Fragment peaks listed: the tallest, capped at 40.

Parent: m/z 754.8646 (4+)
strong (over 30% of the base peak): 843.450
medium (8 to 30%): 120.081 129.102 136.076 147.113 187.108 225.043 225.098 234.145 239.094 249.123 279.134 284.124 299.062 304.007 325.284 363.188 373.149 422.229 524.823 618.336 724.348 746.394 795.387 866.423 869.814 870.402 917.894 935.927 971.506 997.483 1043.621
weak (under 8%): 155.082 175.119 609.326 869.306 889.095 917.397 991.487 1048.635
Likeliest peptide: DVNLRPEQLGDIC(+57.02)VGNVLQPGAGAIMAR with an iron(III) ion in place of three protons (+52.911 Da); the site is not settled [low]
Explained peaks:
175.119: y1
187.108: a2
422.229: y9 2+
618.336: y6
746.394: y8
843.450: y9
917.397: b16 2+
917.894: b16 2+ M+1
971.506: y10

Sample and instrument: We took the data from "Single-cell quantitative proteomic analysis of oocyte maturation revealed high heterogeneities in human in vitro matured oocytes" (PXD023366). The sample material stems from Homo sapiens. Sample conditions: material: oocyte (single cell); time: metaphase II; treatment: in vitro maturation. Protein cleavage by trypsin. Acquired on Q Exactive HF with HCD.